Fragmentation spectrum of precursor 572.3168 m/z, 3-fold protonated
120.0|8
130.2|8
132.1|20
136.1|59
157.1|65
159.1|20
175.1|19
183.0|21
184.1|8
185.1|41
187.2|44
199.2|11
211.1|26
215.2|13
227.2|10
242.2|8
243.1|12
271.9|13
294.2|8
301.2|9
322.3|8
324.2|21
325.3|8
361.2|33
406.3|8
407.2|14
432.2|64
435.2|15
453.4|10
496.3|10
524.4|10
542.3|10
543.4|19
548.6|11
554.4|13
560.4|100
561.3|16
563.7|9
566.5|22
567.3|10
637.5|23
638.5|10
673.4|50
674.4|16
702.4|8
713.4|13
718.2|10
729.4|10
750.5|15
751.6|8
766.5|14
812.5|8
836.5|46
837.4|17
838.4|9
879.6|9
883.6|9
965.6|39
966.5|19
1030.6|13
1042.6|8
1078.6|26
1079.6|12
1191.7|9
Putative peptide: AIEPLLLEYLQAGER
Confidence in the match: 99%
PTMs: none; Monoisotopic mass: 1713.9301 Da; Backbone bonds with an ion: 10 of 14; Residues the ladder does not order: A1-I2, E3-L5, G13-E14
Identified fragments: 136.1 -> immonium Y, 157.1 -> y1-H2O or a2, 175.1 -> y1, 185.1 -> b2, 361.2 -> y3, 432.2 -> y4, 496.3 -> a5, 524.4 -> b5, 542.3 -> y5-H2O, 560.4 -> y5, 561.3 -> y5 13C, 566.5 -> p-H2O+++, 637.5 -> b6, 638.5 -> b6 13C, 673.4 -> y6, 674.4 -> y6 13C, 750.5 -> b7, 751.6 -> b7 13C, 836.5 -> y7, 837.4 -> y7 13C, 879.6 -> b8, 965.6 -> y8, 966.5 -> y8 13C, 1042.6 -> b9, 1078.6 -> y9, 1079.6 -> y9 13C, 1191.7 -> y10

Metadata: Peptides were produced with trypsin as the protease. MS instrument: Orbitrap Fusion | fragmentation: HCD. Fragment masses are of low resolution, good to about 0.5 m/z.